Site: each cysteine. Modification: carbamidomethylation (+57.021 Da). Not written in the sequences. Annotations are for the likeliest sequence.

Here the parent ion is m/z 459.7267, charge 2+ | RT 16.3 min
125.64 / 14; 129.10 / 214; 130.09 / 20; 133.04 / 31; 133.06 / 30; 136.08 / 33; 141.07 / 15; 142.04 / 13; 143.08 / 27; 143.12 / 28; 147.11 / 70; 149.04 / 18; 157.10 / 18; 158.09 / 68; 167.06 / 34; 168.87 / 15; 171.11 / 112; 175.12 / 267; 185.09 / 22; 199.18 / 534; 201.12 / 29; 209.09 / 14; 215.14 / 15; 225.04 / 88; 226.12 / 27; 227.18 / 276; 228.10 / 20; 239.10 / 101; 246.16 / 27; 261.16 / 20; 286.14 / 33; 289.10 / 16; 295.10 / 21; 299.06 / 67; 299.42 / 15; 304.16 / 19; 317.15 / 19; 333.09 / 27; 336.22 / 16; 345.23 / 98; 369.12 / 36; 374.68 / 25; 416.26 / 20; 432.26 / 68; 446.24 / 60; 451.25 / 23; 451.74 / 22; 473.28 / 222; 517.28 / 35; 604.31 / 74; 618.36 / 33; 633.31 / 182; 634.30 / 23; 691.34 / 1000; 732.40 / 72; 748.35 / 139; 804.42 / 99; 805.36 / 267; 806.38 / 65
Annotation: 175.12 is y1, 805.36 is y8, 473.28 is y5, 633.31 is y6, 748.35 is y7, 171.11 is b2, 345.23 is y3, 158.09 is y1-17, 286.14 is b3, 133.04 is Imm-C(cam), 143.12 is a2, 333.09 is int(GDC), 246.16 is y2, 374.68 is y7(2+), 416.26 is y4, 289.10 is int(CGA)
Shortlist:
- LGDCGAVAR [0.99]
Chemical formula: C36H63N13O13S
Precursor error: -0.1 ppm
Species: Dictyostelium discoideum
Neutral mass: 917.439 Da

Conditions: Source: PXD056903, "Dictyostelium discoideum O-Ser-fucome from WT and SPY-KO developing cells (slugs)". The specimen is from Dictyostelium discoideum. Protein digestion was performed with trypsin. The fragmentation method was HCD, and the measurements were made on Q Exactive Plus.